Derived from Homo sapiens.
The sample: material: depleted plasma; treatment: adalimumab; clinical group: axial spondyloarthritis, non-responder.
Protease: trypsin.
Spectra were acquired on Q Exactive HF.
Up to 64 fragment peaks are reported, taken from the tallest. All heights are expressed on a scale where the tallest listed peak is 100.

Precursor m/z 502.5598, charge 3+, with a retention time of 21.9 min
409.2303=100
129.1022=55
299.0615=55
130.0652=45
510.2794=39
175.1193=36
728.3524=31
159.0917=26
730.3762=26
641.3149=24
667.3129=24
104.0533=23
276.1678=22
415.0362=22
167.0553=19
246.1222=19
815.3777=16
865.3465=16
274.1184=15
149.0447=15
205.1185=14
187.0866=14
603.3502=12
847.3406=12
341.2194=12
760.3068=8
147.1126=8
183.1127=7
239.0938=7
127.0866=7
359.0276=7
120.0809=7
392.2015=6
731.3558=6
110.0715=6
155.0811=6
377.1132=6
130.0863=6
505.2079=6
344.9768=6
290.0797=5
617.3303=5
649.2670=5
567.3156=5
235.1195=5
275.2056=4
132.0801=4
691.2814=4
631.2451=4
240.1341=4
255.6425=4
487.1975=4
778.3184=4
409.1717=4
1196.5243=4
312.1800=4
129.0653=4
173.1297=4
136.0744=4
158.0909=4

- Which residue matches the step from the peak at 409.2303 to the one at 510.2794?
  The interval measures 101.0491 and matches threonine (T), residue mass 101.0477.

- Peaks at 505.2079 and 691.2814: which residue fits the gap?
  The peaks are 186.0735 apart, matching tryptophan (W) with residue mass 186.0793.

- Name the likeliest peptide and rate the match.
  KC[+57.0215]Q[+0.9840]SWSSMTPHR (prob. 0.98)

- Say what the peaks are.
  y3: 409.23
y4: 510.28
y1: 175.12
y6: 728.35
imm. W: 159.09
y5: 641.31
imm. M: 104.05
internal SW-CO: 246.12
y7: 815.38
b7: 865.35
internal SW: 274.12
y3++: 205.12
b7-H2O: 847.34
b6-H2O: 760.31
y3-NH3: 392.20
imm. H: 110.07
internal C[+57.0215]Q[+0.9840]S: 377.11
b4: 505.21
internal C[+57.0215]Q[+0.9840]: 290.08
internal PH: 235.12
b5: 691.28
y4++: 255.64
b4-H2O: 487.20
b6: 778.32
y2: 312.18
y1-NH3: 158.09

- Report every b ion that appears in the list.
  b4, b5, b6 and b7.